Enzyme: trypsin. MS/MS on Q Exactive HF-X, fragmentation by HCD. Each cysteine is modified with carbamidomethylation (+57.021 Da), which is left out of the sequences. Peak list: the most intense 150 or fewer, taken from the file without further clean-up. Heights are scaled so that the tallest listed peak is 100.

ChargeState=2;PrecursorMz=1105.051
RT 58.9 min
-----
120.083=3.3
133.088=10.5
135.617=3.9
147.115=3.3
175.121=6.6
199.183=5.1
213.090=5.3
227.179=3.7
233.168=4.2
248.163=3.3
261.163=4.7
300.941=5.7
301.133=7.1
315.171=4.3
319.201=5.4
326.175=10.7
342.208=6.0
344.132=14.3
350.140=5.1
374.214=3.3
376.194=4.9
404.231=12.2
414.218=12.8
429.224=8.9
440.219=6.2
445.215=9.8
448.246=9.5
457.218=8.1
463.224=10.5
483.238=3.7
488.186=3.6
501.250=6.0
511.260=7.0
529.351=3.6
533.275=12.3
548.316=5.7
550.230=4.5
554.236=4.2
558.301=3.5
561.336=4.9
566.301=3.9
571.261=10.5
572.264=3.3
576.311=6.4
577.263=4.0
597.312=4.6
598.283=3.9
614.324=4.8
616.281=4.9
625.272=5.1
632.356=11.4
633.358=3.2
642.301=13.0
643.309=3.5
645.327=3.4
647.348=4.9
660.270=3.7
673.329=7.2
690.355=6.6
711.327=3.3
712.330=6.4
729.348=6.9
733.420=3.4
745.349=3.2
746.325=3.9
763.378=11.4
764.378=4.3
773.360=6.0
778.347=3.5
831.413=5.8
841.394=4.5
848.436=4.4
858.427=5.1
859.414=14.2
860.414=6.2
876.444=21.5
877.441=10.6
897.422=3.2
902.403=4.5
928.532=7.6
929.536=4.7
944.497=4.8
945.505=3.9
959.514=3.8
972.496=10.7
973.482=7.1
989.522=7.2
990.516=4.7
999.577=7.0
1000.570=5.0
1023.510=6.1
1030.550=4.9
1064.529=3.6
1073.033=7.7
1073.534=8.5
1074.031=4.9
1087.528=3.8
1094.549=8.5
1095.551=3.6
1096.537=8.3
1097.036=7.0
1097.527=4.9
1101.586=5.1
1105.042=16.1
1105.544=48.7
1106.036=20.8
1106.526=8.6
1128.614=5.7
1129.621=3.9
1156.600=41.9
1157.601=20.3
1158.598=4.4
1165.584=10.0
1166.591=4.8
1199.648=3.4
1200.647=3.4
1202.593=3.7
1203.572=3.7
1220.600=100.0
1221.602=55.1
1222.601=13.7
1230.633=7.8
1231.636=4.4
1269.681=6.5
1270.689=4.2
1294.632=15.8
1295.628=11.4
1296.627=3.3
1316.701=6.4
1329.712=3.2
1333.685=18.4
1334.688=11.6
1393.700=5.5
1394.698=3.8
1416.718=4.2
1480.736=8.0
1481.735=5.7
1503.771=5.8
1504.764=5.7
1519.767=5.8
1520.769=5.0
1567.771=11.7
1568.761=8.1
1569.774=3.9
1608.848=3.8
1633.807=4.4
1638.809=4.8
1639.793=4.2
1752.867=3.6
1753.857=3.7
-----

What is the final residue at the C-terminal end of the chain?
K, that is, lysine.

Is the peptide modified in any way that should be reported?
Yes, this peptide has oxidation on M11.

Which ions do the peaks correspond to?
1220.600 y11; 1221.602 y11 isotope; 1156.600 y11-CH4SO; 876.444 b7; 1157.601 y11-CH4SO isotope; 1333.685 y12; 859.414 b7-NH3; 1222.601 y11 2nd isotope; 414.218 int(LNW); 1334.688 y12 isotope; 972.496 b8-NH3; 877.441 b7 isotope; 463.224 b4; 445.215 b4-H2O; 448.246 y4; 673.329 b6-NH3; 989.522 b8; 690.355 b6; 1269.681 y12-CH4SO; 576.311 b5; 860.414 b7-NH3 isotope; 501.250 int(SLNW); 1519.767 y13; 548.316 a5; 319.201 y3; 350.140 int(FDS); 858.427 b7-H2O; 1520.769 y13 isotope; 561.336 y5; 376.194 b3; 261.163 b2; 1633.807 y14; 848.436 a7; 1158.598 y11-CH4SO 2nd isotope; 315.171 int(SLN); 233.168 a2; 1270.689 y12-CH4SO isotope; 945.505 y9-CH4SO; 1202.593 y11-H2O; 1203.572 y11-NH3; 488.186 int(PNM(ox)E); 558.301 b5-H2O; 733.420 y7; 120.083 imm(F); 248.163 y2; 147.115 y1

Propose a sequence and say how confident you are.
{"IFDSLNWIPNM(ox)ETAIEATK": "90%"}